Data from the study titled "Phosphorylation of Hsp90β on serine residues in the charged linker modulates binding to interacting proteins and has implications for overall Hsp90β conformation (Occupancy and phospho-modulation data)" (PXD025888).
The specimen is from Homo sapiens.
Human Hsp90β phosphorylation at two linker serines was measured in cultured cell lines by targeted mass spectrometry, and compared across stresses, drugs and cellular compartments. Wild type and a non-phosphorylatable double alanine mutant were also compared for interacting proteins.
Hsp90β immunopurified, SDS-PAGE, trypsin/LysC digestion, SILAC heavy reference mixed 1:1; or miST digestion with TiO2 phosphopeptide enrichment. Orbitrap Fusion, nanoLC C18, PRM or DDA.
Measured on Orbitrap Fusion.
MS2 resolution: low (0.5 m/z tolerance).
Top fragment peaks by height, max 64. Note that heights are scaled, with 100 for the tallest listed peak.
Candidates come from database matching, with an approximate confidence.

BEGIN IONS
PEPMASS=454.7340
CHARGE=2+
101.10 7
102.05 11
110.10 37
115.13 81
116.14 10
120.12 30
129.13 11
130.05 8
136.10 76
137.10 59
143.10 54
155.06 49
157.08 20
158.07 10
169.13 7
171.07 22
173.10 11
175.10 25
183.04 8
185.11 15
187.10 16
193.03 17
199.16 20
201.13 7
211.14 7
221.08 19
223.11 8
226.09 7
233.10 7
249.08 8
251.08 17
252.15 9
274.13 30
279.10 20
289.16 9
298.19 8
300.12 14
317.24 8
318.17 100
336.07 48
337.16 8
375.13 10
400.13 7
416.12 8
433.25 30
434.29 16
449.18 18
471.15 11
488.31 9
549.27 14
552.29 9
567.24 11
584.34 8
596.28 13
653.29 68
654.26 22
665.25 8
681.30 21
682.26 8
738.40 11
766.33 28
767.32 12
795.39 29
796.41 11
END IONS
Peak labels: y(1) = 155.06; y(2) = 318.17; y(3) = 433.25; y(4) = 596.28; y(5) = 653.29; y(6) = 766.33; b(2) = 143.10; y(2)-H2O = 300.12; y(3)-NH3 = 416.12; a(2) = 115.13; Y immonium = 136.10; y(5) isotope = 654.26; y(6) isotope = 767.32
Candidate peptides:
1) AALGYDYK[Label:13C(6)15N(2)]	confident
Mods: a heavy SILAC label on K8
Calculated monoisotopic mass: 907.4531 Da
Precursor mass error: +0.4 ppm
Cleavages seen: 6 of 7
Precursor neutral mass: 907.453 Da
Stretches of unproven order: none